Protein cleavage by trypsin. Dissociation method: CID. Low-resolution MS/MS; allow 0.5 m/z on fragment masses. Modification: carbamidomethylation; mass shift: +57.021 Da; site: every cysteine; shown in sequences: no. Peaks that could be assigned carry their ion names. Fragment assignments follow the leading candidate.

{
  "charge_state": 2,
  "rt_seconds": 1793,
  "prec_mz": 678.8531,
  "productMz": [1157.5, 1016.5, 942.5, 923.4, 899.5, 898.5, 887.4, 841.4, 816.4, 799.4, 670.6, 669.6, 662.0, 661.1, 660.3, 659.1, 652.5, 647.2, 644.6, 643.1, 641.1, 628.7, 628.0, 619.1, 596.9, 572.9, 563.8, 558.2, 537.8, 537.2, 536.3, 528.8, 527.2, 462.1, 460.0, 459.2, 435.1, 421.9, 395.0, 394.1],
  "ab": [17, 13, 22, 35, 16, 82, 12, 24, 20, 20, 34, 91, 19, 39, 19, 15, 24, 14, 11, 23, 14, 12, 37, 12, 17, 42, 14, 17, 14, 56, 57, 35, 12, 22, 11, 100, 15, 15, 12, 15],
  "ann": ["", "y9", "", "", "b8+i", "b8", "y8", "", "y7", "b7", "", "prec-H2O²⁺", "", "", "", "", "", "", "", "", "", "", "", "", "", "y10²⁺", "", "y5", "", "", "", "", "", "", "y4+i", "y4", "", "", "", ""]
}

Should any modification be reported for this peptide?
None to report.

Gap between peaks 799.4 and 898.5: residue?
The two peaks differ by 99.1; this matches valine (V), residue mass 99.1.

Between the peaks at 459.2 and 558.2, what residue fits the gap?
A residue mass of 99.1, that of valine (V), matches the observed gap of 99.0.

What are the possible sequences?
LVQEAEEVPQSK (high, 99%)

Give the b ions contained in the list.
b7 and b8.

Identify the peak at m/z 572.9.
The peak at m/z 572.9 is the ion y10²⁺, which here means the last 10 residues (QEAEEVPQSK), charge 2+.

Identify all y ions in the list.
y4, y5, y7, y8, y9 and y10.